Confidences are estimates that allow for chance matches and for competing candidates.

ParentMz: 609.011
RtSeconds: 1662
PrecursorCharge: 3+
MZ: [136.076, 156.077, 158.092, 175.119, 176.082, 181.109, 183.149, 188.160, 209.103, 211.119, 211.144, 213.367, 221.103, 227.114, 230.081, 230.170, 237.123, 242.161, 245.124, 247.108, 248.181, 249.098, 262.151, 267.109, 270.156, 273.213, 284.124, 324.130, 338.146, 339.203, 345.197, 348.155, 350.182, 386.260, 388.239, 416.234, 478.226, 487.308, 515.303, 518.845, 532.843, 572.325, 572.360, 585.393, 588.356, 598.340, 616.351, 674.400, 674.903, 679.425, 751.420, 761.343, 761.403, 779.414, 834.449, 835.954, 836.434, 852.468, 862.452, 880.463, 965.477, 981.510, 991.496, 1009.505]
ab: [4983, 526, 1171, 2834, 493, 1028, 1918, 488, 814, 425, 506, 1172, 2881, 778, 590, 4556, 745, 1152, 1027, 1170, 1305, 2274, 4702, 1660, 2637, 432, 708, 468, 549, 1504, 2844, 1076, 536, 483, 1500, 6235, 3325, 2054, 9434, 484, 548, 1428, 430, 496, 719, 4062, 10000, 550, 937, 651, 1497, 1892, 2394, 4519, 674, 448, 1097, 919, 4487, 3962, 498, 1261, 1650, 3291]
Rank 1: [Acetyl]-ARPIQVK[TMT6plex]PADSESR
P(correct): 90%
PTMs: acetylation on the N-terminus and a TMT 6/10/11-plex tag on K7
Species: Mus musculus
Labelled peaks: y1 at 175.12, y2 at 262.15, y4 at 478.23, y7 at 761.34, b2 at 270.16, b7^2 at 532.84, b10^2 at 674.40, y1-NH3 at 158.09, y2-NH3 at 245.12, b3-NH3 at 350.18, b8-H2O^2 at 572.36, a2 at 242.16, whole tag at 230.17

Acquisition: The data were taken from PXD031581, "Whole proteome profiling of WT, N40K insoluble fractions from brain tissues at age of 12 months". The sample derives from Mus musculus. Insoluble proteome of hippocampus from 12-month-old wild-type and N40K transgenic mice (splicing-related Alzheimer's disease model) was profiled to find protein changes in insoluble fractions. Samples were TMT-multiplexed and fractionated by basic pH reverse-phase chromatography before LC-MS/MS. Experimental condition: run type: fraction series; material: hippocampus; time: 12 months of age; extract: RIPA-insoluble fraction (8 M urea, 2% SDS); tmt mix: wild type and N40K transgenic; fraction: 32. Protein digestion was performed with trypsin. The spectra come from Q Exactive HF, and fragmentation was by HCD.